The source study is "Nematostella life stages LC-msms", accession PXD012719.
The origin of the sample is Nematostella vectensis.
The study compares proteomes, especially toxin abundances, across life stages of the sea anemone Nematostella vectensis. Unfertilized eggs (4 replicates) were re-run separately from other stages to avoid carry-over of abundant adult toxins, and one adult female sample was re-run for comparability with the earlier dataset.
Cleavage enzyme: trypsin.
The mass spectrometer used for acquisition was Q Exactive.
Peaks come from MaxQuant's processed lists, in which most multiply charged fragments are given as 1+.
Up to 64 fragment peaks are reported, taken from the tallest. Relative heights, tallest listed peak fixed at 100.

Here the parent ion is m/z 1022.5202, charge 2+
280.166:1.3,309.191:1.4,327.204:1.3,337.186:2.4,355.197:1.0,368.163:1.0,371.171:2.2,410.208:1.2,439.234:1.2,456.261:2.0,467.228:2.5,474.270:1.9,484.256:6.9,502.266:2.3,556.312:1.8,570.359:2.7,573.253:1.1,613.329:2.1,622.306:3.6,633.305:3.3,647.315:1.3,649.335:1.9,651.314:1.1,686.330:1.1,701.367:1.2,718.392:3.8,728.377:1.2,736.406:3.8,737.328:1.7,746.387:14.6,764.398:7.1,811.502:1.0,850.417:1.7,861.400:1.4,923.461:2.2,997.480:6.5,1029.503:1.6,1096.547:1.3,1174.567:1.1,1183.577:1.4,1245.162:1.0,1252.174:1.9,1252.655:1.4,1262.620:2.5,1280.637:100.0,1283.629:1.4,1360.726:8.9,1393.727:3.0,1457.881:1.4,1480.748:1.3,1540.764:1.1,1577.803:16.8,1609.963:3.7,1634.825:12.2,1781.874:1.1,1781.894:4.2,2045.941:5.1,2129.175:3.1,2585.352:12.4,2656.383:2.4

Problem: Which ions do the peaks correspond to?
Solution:
y6	622.306
y7 +D	737.328
y8 +L	850.417
y9 +F	997.480
y10 +V	1096.547
y11 +S	1183.577
y12 +P	1280.637
y13 +I	1393.727
y14 +S	1480.748
y15 +P	1577.803
y16 +G	1634.825
y17 +F	1781.894
b3 +VYF	410.208
b4 +G	467.228
b6 +PS	651.314
b7 +I	764.398
y12-H2O	1262.620
b6-H2O	633.305
b7-H2O	746.387
a4	439.234
a7	736.406
internal-GPSI	355.197

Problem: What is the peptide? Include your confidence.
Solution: VYFGPSIPSVFLDSDSVSK [confident, 99%]

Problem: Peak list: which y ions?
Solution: y6, y7, y8, y9, y10, y11, y12, y13, y14, y15, y16 and y17.